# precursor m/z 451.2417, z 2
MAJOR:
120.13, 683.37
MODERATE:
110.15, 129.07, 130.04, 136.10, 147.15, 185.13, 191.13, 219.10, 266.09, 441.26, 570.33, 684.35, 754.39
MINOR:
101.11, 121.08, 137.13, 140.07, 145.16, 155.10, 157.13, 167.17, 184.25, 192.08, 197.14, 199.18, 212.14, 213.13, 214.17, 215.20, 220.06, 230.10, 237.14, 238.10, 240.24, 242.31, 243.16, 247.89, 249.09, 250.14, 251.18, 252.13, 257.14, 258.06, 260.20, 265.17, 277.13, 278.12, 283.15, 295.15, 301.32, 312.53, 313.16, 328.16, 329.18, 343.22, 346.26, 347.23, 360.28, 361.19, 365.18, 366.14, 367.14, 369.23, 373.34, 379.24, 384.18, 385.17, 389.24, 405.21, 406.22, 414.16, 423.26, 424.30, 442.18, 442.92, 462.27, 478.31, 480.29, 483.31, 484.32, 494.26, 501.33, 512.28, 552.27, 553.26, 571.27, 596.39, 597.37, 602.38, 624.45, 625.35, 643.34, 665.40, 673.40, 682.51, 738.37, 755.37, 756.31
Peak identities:
185.13 → y1 +R(+10)
313.16 → y2 +Q
441.26 → y3 +Q
570.33 → y4 +E
683.37 → y5 +L
754.39 → y6 +A
219.10 → b2 +FA
295.15 → y2-H2O
423.26 → y3-H2O
552.27 → y4-H2O
665.40 → y5-H2O
191.13 → a2
442.18 → y3 isotope
684.35 → y5 isotope
755.37 → y6 isotope
Proposed sequence: FALEQQR(+10)
Conf.: 0.99
Modifications: a heavy SILAC label on R7; Formula: C33[13C]6H62N8[15N]4O12; Precursor mass error: -0.5 ppm; Share of listed intensity explained: 32%; Bonds covered: 6 of 6; From protein: Nucleolar protein 14 (NOP14, P78316); Residues: 105-111; Taxon: Homo sapiens

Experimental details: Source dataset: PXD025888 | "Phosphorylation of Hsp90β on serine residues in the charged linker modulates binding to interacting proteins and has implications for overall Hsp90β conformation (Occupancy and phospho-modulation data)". Species of origin: Homo sapiens. Instrument: Orbitrap Fusion. The fragment scans are low resolution (about ±0.5 m/z).